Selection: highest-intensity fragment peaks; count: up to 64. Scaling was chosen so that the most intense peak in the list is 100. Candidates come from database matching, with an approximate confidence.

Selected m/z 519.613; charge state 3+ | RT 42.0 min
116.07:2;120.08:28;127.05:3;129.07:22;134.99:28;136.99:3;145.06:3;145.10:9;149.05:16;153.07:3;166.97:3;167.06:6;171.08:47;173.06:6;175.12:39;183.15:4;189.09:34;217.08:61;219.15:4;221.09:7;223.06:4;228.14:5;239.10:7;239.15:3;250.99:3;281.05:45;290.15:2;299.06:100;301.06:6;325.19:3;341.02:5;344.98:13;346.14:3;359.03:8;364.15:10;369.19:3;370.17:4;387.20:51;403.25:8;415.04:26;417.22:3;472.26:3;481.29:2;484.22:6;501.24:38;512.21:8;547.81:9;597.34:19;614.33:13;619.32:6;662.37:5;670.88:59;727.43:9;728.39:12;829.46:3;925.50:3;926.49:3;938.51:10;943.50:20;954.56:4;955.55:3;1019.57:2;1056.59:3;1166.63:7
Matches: {"TDFVRPLNINPDR": "99%"}
Mods: none; Elemental formula: C68H109N21O21; Monoisotopic mass: 1555.8107 Da; Matched intensity: 53%; Organism: Homo sapiens; Neutral mass: 1555.817 Da; Residues whose order the peaks leave open: P6-L7
Peak annotations: [(175.12, "y1"), (290.15, "y2"), (387.20, "y3"), (501.24, "y4"), (614.33, "y5"), (938.51, "y8"), (547.81, "y9^2"), (597.34, "y10^2"), (670.88, "y11^2"), (728.39, "y12^2"), (217.08, "b2"), (364.15, "b3"), (619.32, "b5"), (829.46, "b7"), (943.50, "b8"), (472.26, "b8^2"), (1056.59, "b9"), (369.19, "y3-18"), (370.17, "y3-17"), (484.22, "y4-17"), (662.37, "y11-17^2"), (346.14, "b3-18"), (925.50, "b8-18"), (189.09, "a2"), (228.14, "int(LN)"), (325.19, "int(PLN)"), (403.25, "int(FVR)"), (481.29, "int(RPLN)"), (120.08, "imm. F"), (926.49, "b8-18+i")]

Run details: Sample source (organism): Homo sapiens. Fragmentation: HCD.